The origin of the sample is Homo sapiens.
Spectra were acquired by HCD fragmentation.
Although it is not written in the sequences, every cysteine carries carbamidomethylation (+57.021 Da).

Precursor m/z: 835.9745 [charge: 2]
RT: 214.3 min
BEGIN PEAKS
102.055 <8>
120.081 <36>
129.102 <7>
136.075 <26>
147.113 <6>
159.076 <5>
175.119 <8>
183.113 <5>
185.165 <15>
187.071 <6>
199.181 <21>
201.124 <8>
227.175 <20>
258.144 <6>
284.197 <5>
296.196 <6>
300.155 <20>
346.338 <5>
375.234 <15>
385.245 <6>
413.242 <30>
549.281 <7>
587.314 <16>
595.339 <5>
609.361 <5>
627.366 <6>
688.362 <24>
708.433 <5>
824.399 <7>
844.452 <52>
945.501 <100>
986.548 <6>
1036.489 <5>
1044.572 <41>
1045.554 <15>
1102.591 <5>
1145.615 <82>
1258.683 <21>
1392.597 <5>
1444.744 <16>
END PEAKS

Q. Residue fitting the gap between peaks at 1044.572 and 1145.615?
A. The peaks are 101.043 apart, matching threonine (T) with residue mass 101.048.

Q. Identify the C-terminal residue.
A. Arginine, R.

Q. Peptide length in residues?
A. Its length is 16 residues.

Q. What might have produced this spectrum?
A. LLGELTVTGVTPDSLR (99%)

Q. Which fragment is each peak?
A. Imm-E at 102.06 | internal-TG at 159.08 | y1 at 175.12 | internal-TV-H2O at 183.11 | internal-GE at 187.07 | a2 at 199.18 | internal-TV at 201.12 | b2 at 227.18 | internal-VTG at 258.14 | b3 at 284.20 | internal-LGE at 300.16 | y3 at 375.23 | a4 at 385.25 | b4 at 413.24 | y5 at 587.31 | b6-H2O at 609.36 | b6 at 627.37 | y6 at 688.36 | b7-H2O at 708.43 | y8 at 844.45 | y9 at 945.50 | y10 at 1044.57 | y11 at 1145.62 | y12 at 1258.68 | y14 at 1444.74